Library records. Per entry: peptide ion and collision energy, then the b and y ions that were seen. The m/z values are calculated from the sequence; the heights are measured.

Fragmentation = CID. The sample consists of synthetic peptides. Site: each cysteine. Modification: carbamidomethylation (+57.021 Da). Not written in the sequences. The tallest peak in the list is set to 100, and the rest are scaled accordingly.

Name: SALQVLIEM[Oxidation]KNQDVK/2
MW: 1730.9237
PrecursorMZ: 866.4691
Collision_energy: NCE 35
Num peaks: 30
246.181 25 y2
272.160 12 b3
361.208 14 y3
400.219 16 b4
489.267 13 y4
499.287 23 b5
603.310 82 y5
612.372 50 b6
617.329 7 y10^2
666.863 14 y11^2
686.369 10 b12^2
725.456 43 b7
730.893 13 y12^2
731.405 52 y6
743.882 25 b13^2
787.435 34 y13^2
793.416 9 b14^2
822.953 4 y14^2
854.498 26 b8
878.440 27 y7
1001.534 17 b9
1007.483 100 y8
1120.567 68 y9
1129.629 14 b10
1233.651 71 y10
1243.672 9 b11
1332.719 24 y11
1371.730 12 b12
1486.757 80 b13
1585.825 16 b14

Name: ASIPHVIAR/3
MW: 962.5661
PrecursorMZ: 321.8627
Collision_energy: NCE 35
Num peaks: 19
159.076 11 b2
175.119 1 y1
180.124 1 y3^2
229.658 1 y4^2
246.156 1 y2
272.160 1 b3
298.187 19 y5^2
303.174 2 b6^2
346.714 100 y6^2
359.240 3 y3
369.213 1 b4
395.235 1 b8^2
403.256 63 y7^2
446.772 33 y8^2
458.309 3 y4
506.272 1 b5
595.367 1 y5
605.341 1 b6
692.420 1 y6

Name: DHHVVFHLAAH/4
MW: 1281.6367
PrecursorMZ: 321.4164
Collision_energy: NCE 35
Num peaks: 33
130.722 1 b3^3
156.077 27 y1
195.580 13 b3^2
206.121 55 y4^2
227.114 16 y2
245.114 5 b4^2
253.093 11 b2
265.482 2 y7^3
274.651 18 y5^2
291.477 42 b7^3
294.648 4 b5^2
298.151 100 y3
298.505 100 y8^3
329.172 6 b8^3
344.191 18 y9^3
348.185 72 y6^2
352.851 7 b9^3
368.182 1 b6^2
376.530 10 b10^3
389.877 54 y10^3
390.152 54 b3
397.719 85 y7^2
411.235 30 y4
436.712 61 b7^2
447.253 18 y8^2
489.220 7 b4
493.254 5 b8^2
528.772 2 b9^2
548.294 5 y5
564.291 1 b10^2
588.289 6 b5
695.362 1 y6
735.357 1 b6

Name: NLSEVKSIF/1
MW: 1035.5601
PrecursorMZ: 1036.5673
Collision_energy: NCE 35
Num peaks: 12
315.166 1 b3
366.202 1 y3
444.209 13 b4
494.297 19 y4
543.277 32 b5
593.366 11 y5
671.372 10 b6
722.408 12 y6
758.404 48 b7
809.440 8 y7
871.488 100 b8
922.524 2 y8

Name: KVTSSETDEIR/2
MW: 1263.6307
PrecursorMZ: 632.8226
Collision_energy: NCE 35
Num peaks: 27
228.171 5 b2
252.145 1 b5^2
288.203 34 y2
316.666 1 b6^2
317.164 1 y5^2
329.218 3 b3
367.190 1 b7^2
381.685 1 y6^2
416.250 3 b4
417.246 25 y3
424.703 1 b8^2
468.717 1 y8^2
489.225 1 b9^2
503.282 2 b5
532.273 4 y4
545.767 1 b10^2
568.775 1 y10^2
633.320 1 y5
733.373 2 b7
762.363 12 y6
848.400 18 b8
849.395 28 y7
936.427 29 y8
977.442 27 b9
1037.475 100 y9
1090.526 4 b10
1136.543 37 y10

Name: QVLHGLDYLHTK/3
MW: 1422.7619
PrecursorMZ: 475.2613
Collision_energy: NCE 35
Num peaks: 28
147.113 1 y1
193.113 1 y3^2
228.134 3 b2
248.160 5 y2
249.655 2 y4^2
324.695 3 b6^2
331.187 28 y5^2
341.218 1 b3
382.208 1 b7^2
385.219 7 y3
388.701 5 y6^2
445.243 4 y7^2
463.740 100 b8^2
473.753 3 y8^2
498.303 6 y4
520.282 1 b9^2
535.299 1 b5
542.283 8 y9^2
588.812 4 b10^2
598.825 16 y10^2
639.336 5 b11^2
648.359 2 y11^2
648.383 2 b6
661.367 8 y5
763.410 2 b7
776.394 8 y6
946.499 1 y8
1039.557 1 b9

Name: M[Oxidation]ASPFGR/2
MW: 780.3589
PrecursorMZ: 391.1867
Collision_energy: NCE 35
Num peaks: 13
175.119 6 y1
219.080 74 b2
232.140 20 y2
238.634 2 y4^2
282.150 6 y5^2
306.112 43 b3
379.209 6 y3
403.165 1 b4
476.262 100 y4
550.233 4 b5
563.294 74 y5
607.254 2 b6
634.331 11 y6

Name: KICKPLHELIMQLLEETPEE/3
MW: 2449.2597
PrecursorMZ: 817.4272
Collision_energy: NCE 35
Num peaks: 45
242.186 1 b2
277.103 1 y2
314.186 1 b5^2
374.156 19 y3
402.217 1 b3
439.257 1 b7^2
475.203 4 y4
503.779 1 b8^2
530.312 1 b4
560.321 1 b9^2
604.246 1 y5
616.863 4 b10^2
627.365 1 b5
682.383 4 b11^2
733.289 3 y6
740.449 1 b6
746.412 5 b12^2
802.954 8 b13^2
846.373 2 y7
859.496 14 b14^2
877.508 1 b7
912.458 1 y15^2
924.018 13 b15^2
959.457 1 y8
988.539 18 b16^2
1006.550 1 b8
1025.032 1 y17^2
1039.063 100 b17^2
1087.515 4 y9
1087.589 4 b18^2
1105.048 3 y18^2
1119.634 1 b9
1152.110 11 b19^2
1161.590 3 y19^2
1218.556 1 y10
1232.718 1 b10
1331.640 1 y11
1363.759 1 b11
1444.724 1 y12
1491.817 1 b12
1573.767 1 y13
1604.901 1 b13
1710.825 1 y14
1717.986 1 b14
1847.028 1 b15

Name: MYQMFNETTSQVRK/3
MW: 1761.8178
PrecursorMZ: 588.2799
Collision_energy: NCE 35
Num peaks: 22
295.111 9 b2
303.214 1 y2
309.190 1 y5^2
402.282 1 y3
410.238 1 y7^2
423.170 6 b3
530.341 1 y4
531.781 5 y9^2
554.210 2 b4
605.315 17 y10^2
617.373 1 y5
670.835 23 y11^2
701.279 1 b5
718.421 1 y6
734.864 100 y12^2
815.321 1 b6
816.396 39 y13^2
819.468 1 y7
944.364 1 b7
948.511 1 y8
1062.554 1 y9
1233.491 1 b10

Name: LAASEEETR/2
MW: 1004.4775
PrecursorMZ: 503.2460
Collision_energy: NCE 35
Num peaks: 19
175.119 2 y1
185.128 26 b2
256.166 10 b3
276.167 6 y2
332.151 1 y5^2
343.198 6 b4
375.667 1 y6^2
405.209 7 y3
411.185 21 y7^2
446.704 4 y8^2
472.240 7 b5
534.252 22 y4
601.283 3 b6
663.294 21 y5
730.325 3 b7
750.326 42 y6
821.364 100 y7
831.373 2 b8
892.401 10 y8

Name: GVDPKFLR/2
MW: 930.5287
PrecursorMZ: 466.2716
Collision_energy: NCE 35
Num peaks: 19
157.097 4 b2
175.119 2 y1
249.140 1 b5^2
272.124 6 b3
282.187 2 y4^2
288.203 2 y2
322.674 1 b6^2
330.713 100 y5^2
369.177 1 b4
379.216 2 b7^2
388.227 13 y6^2
435.271 19 y3
497.272 1 b5
563.366 7 y4
644.340 1 b6
660.419 31 y5
757.424 2 b7
775.446 8 y6
874.515 1 y7